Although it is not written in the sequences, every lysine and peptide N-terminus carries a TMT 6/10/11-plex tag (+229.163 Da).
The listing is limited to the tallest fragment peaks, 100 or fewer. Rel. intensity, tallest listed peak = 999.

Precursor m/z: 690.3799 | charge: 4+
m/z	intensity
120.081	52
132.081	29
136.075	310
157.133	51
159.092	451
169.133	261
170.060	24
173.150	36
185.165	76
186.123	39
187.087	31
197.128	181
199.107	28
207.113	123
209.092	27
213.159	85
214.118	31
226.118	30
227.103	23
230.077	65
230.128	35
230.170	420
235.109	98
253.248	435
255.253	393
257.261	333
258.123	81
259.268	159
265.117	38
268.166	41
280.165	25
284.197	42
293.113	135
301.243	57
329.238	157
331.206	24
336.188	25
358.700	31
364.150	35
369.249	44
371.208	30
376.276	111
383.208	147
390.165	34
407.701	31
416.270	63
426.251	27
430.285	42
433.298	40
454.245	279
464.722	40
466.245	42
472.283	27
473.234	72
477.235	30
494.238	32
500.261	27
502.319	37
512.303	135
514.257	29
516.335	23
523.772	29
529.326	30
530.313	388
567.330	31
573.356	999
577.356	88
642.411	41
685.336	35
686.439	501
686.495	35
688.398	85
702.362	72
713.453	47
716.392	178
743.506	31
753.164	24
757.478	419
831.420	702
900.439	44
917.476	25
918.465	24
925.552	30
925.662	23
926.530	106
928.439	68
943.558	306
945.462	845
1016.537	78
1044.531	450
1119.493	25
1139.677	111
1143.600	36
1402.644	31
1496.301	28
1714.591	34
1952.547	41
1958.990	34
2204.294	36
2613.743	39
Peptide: VSNWDNVVLAYEPVWAIGT[Dehydrated]GK
Confidence: very likely, 90%
Modified residues: dehydration on T19; Elemental formula: C124[13C]8H198N28[15N]2O34; Theoretical neutral mass: 2757.4896 Da; Precursor error: +0.3 ppm; Source protein: Triose-phosphate isomerase (KIW84_057850, A0A9D5ANH2); Position in protein: 155-175; Organism: Pisum sativum; Measured neutral mass: 2757.490 Da; Order not shown by the fragments: L9-E12, P13-V14
Interpreted peaks:
imm. Y	136.075
imm. W	159.092
int(PV-CO)	169.133
int(VL-CO)	185.165
int(NV-CO)	186.123
int(PV)	197.128
int(EP-CO)	199.107
int(AY-CO)	207.113
int(EP-H2O)	209.092
int(VL)	213.159
int(NV)	214.118
int(EP)	227.103
int(DN)	230.077
int(WA-CO)	230.128
tag ion	230.170
int(AY)	235.109
int(WA)	258.123
int(YE-CO)	265.117
int(VLA)	284.197
int(YE)	293.113
a1	301.243
b1	329.238
int(AYE)	364.150
int(WAI)	371.208
y1	376.276
int(PVW)	383.208
int(YEP)	390.165
b2	416.270
y2	433.298
int(PVWA)	454.245
y7++	472.283
int(LAYE)	477.235
a3	502.319
b3-H2O	512.303
y3	516.335
b3	530.313
int(PVWAI)	567.330
y4	573.356
y5	686.439
a4	688.398
b4	716.392
y6	757.478
b5	831.420
y7-H2O	925.552
y7-NH3	926.530
b6-NH3	928.439
y7	943.558
b6	945.462
a7	1016.537
b7	1044.531
y9	1139.677
b8	1143.600

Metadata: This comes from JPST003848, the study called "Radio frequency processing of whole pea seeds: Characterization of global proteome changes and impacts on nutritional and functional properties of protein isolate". The sample derives from Lathyrus oleraceus subsp. oleraceus. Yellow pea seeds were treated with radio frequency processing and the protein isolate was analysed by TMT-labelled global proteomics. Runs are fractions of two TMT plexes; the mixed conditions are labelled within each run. Conditions of this sample: material: seed protein isolate. Digested with trypsin. MS instrument: Q Exactive.